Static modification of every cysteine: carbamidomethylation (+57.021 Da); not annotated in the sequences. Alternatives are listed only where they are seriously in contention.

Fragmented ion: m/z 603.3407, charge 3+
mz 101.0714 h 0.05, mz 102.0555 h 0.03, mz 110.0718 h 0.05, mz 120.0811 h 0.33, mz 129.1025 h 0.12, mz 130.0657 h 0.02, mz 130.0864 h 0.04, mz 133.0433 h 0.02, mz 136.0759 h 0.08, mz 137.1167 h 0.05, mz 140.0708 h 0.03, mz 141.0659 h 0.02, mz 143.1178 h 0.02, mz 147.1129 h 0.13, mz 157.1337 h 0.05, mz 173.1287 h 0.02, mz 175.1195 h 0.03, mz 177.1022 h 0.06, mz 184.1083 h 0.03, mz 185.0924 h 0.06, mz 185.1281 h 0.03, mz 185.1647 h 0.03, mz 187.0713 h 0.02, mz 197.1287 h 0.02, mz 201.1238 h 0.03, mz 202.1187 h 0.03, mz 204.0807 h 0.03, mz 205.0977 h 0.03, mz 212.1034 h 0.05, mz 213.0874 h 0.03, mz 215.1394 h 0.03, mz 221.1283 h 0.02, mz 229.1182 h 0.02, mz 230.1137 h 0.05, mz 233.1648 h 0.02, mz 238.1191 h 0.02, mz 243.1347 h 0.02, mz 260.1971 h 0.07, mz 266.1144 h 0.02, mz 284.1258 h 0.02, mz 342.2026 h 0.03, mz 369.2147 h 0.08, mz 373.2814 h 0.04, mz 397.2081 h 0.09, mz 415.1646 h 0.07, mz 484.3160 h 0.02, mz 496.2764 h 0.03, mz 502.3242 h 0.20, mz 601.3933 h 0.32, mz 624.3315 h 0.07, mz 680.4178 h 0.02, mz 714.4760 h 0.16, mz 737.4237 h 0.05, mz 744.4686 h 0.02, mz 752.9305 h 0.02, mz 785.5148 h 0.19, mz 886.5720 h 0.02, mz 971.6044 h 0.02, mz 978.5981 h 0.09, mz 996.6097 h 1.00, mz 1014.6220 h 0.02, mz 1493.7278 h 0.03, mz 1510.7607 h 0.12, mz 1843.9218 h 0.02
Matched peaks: none made
Putative peptide: no peptide assigned
Measured neutral mass: 1807.000 Da

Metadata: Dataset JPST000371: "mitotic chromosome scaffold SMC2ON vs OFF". Sample: Gallus gallus. Sample conditions: material: mitotic chromosome scaffold; silac mix: SMC2 on versus SMC2 off. The proteins underwent trypsin digestion. The measurements were made on LTQ Orbitrap Velos.